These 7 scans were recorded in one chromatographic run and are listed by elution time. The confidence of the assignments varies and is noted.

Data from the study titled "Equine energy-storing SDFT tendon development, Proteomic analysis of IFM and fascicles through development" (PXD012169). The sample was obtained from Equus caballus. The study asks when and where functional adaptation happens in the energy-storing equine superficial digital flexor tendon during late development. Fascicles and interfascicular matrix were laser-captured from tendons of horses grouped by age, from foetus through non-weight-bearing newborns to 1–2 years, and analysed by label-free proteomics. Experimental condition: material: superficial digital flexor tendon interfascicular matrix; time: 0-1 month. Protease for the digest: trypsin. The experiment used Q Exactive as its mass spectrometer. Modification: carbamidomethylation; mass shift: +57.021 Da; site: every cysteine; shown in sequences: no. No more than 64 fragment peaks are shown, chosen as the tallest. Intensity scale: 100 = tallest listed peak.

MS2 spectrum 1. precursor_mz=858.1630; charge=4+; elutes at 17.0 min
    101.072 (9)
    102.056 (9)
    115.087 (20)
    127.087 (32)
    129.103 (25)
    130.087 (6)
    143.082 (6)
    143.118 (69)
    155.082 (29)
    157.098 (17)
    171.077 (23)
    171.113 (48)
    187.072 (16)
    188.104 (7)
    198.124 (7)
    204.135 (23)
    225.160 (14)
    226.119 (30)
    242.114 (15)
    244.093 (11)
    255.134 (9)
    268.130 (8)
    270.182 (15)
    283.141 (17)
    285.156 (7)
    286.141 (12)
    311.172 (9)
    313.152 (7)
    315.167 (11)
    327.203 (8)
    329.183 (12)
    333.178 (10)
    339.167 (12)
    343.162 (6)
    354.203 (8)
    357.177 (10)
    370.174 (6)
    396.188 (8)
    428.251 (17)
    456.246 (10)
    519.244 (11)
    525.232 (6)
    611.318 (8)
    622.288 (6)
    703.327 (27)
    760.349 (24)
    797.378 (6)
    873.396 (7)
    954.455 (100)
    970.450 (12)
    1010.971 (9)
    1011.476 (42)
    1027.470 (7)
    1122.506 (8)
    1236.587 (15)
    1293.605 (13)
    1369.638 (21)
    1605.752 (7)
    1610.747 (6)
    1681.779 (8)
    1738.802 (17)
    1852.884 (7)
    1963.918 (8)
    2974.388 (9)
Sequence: GLVGEP(+15.99)GPAGSKGESGNKGEP(+15.99)GAAGPQGPPGPSGEEGK (prob. 30%); else other (prob. 70%)
Neutral mass: 3428.623 Da
Fragment annotation:
- y2+, 204.135
- y3+, 333.178
- y5+, 519.244
- y7+, 703.327
- y8+, 760.349
- y10+, 954.455
- y11+, 1011.476
- y13+, 1236.587
- y14+, 1293.605
- y18+, 1605.752
- y33+, 2974.388
- b2+, 171.113
- b3+, 270.182
- b4+, 327.203
- b5+, 456.246
- y1-H2O+, 129.103
- y1-NH3+, 130.087
- y3-H2O+, 315.167
- y7-H2O++, 343.162
- y12-NH3+, 1122.506
- a2+, 143.118
- a5+, 428.251
- internal-AA-CO, 115.087
- internal-GP-CO, 127.087
- internal-AA, 143.082
- internal-GP, 155.082
- internal-VG, 157.098
- internal-P(+15.99)G, 171.077
- internal-GE, 187.072
- internal-PQ-CO, 198.124
- internal-PQ, 226.119
- internal-P(+15.99)GA, 242.114
- internal-P(+15.99)GP, 268.130
- internal-GPQ, 283.141
- internal-VGE, 286.141
- internal-PAGS, 313.152
- internal-P(+15.99)GPA, 339.167
- internal-P(+15.99)GAAG, 370.174
- internal-P(+15.99)GPAG, 396.188
- internal-PGPSGE, 525.232
- imm(Q), 101.072
- imm(E), 102.056

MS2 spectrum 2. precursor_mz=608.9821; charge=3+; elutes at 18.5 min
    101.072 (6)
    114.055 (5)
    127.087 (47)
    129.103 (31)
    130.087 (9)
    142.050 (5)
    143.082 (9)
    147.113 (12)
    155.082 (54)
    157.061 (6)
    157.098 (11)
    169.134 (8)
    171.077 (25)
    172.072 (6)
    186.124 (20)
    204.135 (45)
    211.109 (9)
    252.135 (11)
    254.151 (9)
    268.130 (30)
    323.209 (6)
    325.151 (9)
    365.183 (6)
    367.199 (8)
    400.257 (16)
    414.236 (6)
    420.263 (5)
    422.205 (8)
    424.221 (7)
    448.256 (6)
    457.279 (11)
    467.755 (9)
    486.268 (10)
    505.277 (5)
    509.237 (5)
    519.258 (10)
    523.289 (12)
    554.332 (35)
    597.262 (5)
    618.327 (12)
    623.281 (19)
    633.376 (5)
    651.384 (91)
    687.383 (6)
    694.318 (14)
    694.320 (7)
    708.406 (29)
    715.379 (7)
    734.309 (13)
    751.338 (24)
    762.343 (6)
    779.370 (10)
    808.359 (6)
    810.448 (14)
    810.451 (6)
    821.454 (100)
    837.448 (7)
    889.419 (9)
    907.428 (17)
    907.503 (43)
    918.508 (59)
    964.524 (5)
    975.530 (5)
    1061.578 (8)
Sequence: VGPP(+15.99)GPSGNAGPP(+15.99)GPPGPVGK (prob. 70%); else other (prob. 30%)
Neutral mass: 1823.924 Da
Fragment annotation:
- y1+, 147.113
- y2+, 204.135
- y4+, 400.257
- y5+, 457.279
- y6+, 554.332
- y7+, 651.384
- y8+, 708.406
- y9+, 821.454
- y10+, 918.508
- y11+, 975.530
- b2+, 157.098
- b3+, 254.151
- b4+, 367.199
- b5+, 424.221
- b9+, 779.370
- b11+, 907.428
- y1-NH3+, 130.087
- y2-H2O+, 186.124
- b9-NH3+, 762.343
- b11-H2O+, 889.419
- a2+, 129.103
- internal-GP-CO, 127.087
- internal-P(+15.99)G-CO, 143.082
- internal-GP, 155.082
- internal-P(+15.99)G, 171.077
- internal-GN, 172.072
- internal-PP(+15.99), 211.109
- internal-GPP, 252.135
- internal-GPP(+15.99), 268.130
- internal-GPP(+15.99)G, 325.151
- internal-PP(+15.99)GP, 365.183
- internal-P(+15.99)GPPG, 422.205
- internal-PPGPV, 448.256
- internal-PPGPVG, 505.277
- internal-PP(+15.99)GPSG, 509.237
- internal-PP(+15.99)GPPG, 519.258

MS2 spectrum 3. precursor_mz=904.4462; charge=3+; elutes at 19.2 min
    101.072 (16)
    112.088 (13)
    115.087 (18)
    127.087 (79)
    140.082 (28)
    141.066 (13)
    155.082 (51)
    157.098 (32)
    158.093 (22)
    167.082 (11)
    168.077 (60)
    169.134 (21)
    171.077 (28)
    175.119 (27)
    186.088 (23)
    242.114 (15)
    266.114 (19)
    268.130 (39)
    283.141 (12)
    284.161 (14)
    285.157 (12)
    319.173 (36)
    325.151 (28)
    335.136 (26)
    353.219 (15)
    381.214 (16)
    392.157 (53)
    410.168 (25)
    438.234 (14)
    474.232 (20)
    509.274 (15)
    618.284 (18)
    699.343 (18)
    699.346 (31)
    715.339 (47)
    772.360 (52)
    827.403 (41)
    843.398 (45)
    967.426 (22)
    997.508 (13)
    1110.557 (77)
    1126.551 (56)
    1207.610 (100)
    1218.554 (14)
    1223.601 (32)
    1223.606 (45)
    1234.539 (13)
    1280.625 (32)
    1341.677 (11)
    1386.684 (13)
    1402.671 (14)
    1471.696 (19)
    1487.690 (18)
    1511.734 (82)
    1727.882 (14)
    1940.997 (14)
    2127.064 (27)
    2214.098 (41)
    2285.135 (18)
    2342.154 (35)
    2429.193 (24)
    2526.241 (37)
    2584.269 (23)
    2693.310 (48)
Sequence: QGPSGASGERGPPGPVGPP(+15.99)GLAGPP(+15.99)GESGR (prob. 60%); else QGPSGASGERGPP(+15.99)GPVGPPGLAGPP(+15.99)GESGR (prob. 10%); else other (prob. 30%)
The peaks do not settle the modification site.
Neutral mass: 2710.317 Da
Fragment annotation (first sequence):
- y1+, 175.119
- y3+, 319.173
- y6+, 618.284
- y7+, 715.339
- y8+, 772.360
- y9+, 843.398
- y12+, 1126.551
- y13+, 1223.601
- y14+, 1280.625
- y19+, 1727.882
- y21+, 1940.997
- y23+, 2127.064
- y24+, 2214.098
- y25+, 2285.135
- y26+, 2342.154
- y27+, 2429.193
- y28+, 2526.241
- b2+, 186.088
- b3+, 283.141
- b2-H2O+, 168.077
- b3-NH3+, 266.114
- b5-NH3+, 410.168
- b11-NH3+, 967.426
- b14-NH3+, 1218.554
- b17-NH3+, 1471.696
- a1+, 101.072
- a2+, 158.093
- internal-GP-CO, 127.087
- internal-GP, 155.082
- internal-VG, 157.098
- internal-P(+15.99)G, 171.077
- internal-GPS, 242.114
- internal-GPP(+15.99), 268.130
- internal-P(+15.99)GL, 284.161
- internal-GPP(+15.99)G, 325.151
- internal-PP(+15.99)GL, 381.214
- internal-PP(+15.99)GLAG, 509.274
- imm(R-NH3), 112.088

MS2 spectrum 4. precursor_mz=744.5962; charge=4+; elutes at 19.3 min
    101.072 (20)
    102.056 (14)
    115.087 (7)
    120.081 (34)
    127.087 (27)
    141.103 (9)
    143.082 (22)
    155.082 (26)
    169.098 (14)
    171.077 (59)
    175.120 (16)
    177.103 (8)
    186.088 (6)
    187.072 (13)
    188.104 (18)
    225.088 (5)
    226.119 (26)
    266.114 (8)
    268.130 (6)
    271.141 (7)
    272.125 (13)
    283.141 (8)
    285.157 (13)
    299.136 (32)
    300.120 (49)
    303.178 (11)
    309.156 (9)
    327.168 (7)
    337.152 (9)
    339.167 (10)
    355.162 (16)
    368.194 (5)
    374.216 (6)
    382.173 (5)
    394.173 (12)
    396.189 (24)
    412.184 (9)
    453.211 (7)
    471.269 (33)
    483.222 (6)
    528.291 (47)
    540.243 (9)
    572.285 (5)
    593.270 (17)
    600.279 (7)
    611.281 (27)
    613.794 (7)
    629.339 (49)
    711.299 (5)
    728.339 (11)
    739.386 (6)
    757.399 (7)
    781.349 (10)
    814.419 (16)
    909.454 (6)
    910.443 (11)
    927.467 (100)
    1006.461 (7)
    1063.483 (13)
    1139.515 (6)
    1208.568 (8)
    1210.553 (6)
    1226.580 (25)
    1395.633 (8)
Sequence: GPP(+15.99)GASGAP(+15.99)GPQGFQGPAGEP(+15.99)GEP(+15.99)GQTGPAGAR (prob. 70%); else other (prob. 30%)
Neutral mass: 2974.356 Da
Fragment annotation:
- y1+, 175.120
- y3+, 303.178
- y4+, 374.216
- y5+, 471.269
- y6+, 528.291
- y7+, 629.339
- y8+, 757.399
- y9+, 814.419
- y10+, 927.467
- y13+, 1226.580
- y13++, 613.794
- b2+, 155.082
- b3+, 268.130
- b5+, 396.189
- b6+, 483.222
- b7+, 540.243
- b8+, 611.281
- b10+, 781.349
- b12+, 1006.461
- b13+, 1063.483
- b14+, 1210.553
- b16+, 1395.633
- y8-H2O+, 739.386
- y10-H2O+, 909.454
- y10-NH3+, 910.443
- y13-H2O+, 1208.568
- b8-H2O+, 593.270
- a2+, 127.087
- a5+, 368.194
- internal-PA-CO, 141.103
- internal-P(+15.99)G-CO, 143.082
- internal-PA, 169.098
- internal-P(+15.99)G, 171.077
- internal-QG, 186.088
- internal-GE, 187.072
- internal-PQ, 226.119
- internal-GPQ, 283.141
- internal-P(+15.99)GQ, 299.136
- internal-GEP(+15.99), 300.120
- internal-TGPA, 327.168
- internal-PP(+15.99)GA, 339.167
- internal-PAGE, 355.162
- internal-P(+15.99)GPQG, 453.211
- internal-P(+15.99)GPQGF, 600.279
- imm(Q), 101.072
- imm(E), 102.056
- imm(F), 120.081

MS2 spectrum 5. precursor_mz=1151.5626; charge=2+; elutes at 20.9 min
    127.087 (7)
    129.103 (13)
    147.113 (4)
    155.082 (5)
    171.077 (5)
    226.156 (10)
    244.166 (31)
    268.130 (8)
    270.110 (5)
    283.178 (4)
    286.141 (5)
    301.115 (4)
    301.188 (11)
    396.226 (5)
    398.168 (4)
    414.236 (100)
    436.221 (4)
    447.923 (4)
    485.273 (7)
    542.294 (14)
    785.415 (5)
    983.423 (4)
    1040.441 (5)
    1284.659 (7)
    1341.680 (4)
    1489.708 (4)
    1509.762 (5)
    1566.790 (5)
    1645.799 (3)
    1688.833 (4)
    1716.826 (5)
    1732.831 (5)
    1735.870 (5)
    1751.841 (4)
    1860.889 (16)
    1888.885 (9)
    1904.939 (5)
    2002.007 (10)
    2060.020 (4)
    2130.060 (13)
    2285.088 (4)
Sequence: AGMP(+15.99)GPPGPVGPKGENGSVGEP(+15.99)GPK (prob. 30%); else AGMPGPP(+15.99)GPVGPKGENGSVGEP(+15.99)GPK (prob. 5%); else other (prob. 65%)
The peaks do not settle the modification site.
Neutral mass: 2301.111 Da
Fragment annotation (first sequence):
- y1+, 147.113
- y2+, 244.166
- y3+, 301.188
- y4+, 414.236
- b21+, 1888.885
- y1-H2O+, 129.103
- y2-H2O+, 226.156
- y3-H2O+, 283.178
- y4-H2O+, 396.226
- a21+, 1860.889
- internal-GP-CO, 127.087
- internal-GP, 155.082
- internal-P(+15.99)G, 171.077
- internal-P(+15.99)GP, 268.130
- internal-VGE, 286.141
- internal-GEN, 301.115

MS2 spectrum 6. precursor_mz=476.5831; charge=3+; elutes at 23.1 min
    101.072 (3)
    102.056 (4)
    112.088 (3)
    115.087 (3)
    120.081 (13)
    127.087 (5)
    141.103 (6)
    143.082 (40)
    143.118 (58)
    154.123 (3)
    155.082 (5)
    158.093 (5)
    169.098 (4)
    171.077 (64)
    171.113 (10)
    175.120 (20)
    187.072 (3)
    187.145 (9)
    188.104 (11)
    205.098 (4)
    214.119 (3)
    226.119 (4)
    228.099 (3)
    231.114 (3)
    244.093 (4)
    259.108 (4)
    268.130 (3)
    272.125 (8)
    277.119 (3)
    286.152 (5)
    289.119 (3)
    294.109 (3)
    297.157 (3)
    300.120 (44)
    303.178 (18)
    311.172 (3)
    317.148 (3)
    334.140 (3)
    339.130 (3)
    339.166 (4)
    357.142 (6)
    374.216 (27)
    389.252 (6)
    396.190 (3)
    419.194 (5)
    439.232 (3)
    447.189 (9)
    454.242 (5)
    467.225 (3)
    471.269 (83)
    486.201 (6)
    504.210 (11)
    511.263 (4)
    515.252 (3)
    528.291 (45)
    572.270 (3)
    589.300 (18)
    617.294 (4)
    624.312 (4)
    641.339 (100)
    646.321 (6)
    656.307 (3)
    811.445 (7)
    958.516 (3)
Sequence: not identified
Neutral mass: 1426.727 Da

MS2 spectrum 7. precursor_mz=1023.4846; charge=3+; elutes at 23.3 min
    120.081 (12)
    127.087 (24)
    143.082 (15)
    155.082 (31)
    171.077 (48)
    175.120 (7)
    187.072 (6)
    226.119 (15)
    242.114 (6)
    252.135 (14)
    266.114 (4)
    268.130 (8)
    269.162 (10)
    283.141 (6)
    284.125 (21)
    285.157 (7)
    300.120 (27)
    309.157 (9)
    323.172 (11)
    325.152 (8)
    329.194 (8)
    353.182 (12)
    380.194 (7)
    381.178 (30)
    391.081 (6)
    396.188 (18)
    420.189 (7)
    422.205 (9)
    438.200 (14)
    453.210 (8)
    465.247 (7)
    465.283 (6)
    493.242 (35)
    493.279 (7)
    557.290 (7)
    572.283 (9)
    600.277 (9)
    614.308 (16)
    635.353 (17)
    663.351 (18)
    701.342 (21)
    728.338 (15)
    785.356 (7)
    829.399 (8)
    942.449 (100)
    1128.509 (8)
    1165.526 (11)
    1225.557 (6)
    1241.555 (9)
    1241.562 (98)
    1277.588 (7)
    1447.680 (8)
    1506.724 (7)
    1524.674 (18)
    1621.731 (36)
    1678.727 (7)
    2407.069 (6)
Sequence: GLP(+15.99)GPPGAPGP(+15.99)QGFQGPPGEP(+15.99)GEP(+15.99)GASGPMGPR (prob. 20%); else GLP(+15.99)GPPGAP(+15.99)GPQGFQGPP(+15.99)GEPGEP(+15.99)GASGPMGPR (prob. 15%); else other (prob. 65%)
The peaks do not settle the modification site.
Neutral mass: 3067.432 Da
Fragment annotation (first sequence):
- y1+, 175.120
- y3+, 329.194
- y5+, 557.290
- y6+, 614.308
- y7+, 701.342
- y9+, 829.399
- y10+, 942.449
- y12+, 1128.509
- y13+, 1241.555
- y16+, 1524.674
- y17+, 1621.731
- b8+, 663.351
- b4-H2O+, 323.172
- a8+, 635.353
- internal-PGA, 226.119
- internal-P(+15.99)GA, 242.114
- internal-GPP, 252.135
- internal-PGE-H2O, 266.114
- internal-P(+15.99)GP, 268.130
- internal-QGP, 283.141
- internal-PGE, 284.125
- internal-GEP(+15.99), 300.120
- internal-GPPG, 309.157
- internal-QGPP, 380.194
- internal-PPGE, 381.178
- internal-PGP(+15.99)Q, 396.188
- internal-P(+15.99)GPPG, 422.205
- internal-PGP(+15.99)QG, 453.210
- internal-P(+15.99)GPPGA, 493.242
- internal-PGP(+15.99)QGF, 600.277
- imm(F), 120.081